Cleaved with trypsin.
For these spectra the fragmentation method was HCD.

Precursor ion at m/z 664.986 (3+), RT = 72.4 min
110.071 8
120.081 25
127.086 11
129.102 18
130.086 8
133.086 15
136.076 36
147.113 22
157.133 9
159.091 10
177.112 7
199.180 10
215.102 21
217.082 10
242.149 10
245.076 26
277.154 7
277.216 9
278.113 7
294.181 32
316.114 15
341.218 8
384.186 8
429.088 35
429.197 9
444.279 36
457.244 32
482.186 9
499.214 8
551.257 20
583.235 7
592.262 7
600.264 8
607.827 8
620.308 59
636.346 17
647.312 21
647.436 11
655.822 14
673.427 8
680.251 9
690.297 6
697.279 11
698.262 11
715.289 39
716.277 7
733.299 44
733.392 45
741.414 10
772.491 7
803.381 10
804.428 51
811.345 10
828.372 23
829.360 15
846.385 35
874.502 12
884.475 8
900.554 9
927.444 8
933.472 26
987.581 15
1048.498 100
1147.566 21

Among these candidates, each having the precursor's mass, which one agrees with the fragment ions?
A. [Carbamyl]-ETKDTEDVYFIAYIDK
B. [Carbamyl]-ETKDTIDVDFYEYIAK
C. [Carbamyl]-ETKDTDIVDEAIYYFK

Option C. How many b and y ions match? 1 for A, 5 for B and 11 for C.

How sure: 99%
Peaks accounted for:
  120.081 imm(F)
  129.102 y1-H2O
  130.086 y1-NH3
  136.076 imm(Y)
  147.113 y1
  215.102 int(VD)
  217.082 int(DT)
  245.076 int(DE)
  277.154 y2-NH3
  294.181 y2
  316.114 int(DEA)
  384.186 b3-H2O
  429.197 int(DEAI)
  457.244 y3
  499.214 b4-H2O
  600.264 b5-H2O
  620.308 y4
  715.289 b6-H2O
  716.277 b6-NH3
  733.299 b6
  733.392 y5
  804.428 y6
  828.372 b7-H2O
  829.360 b7-NH3
  846.385 b7
  927.444 b8-H2O
  933.472 y7
  1048.498 y8
  1147.566 y9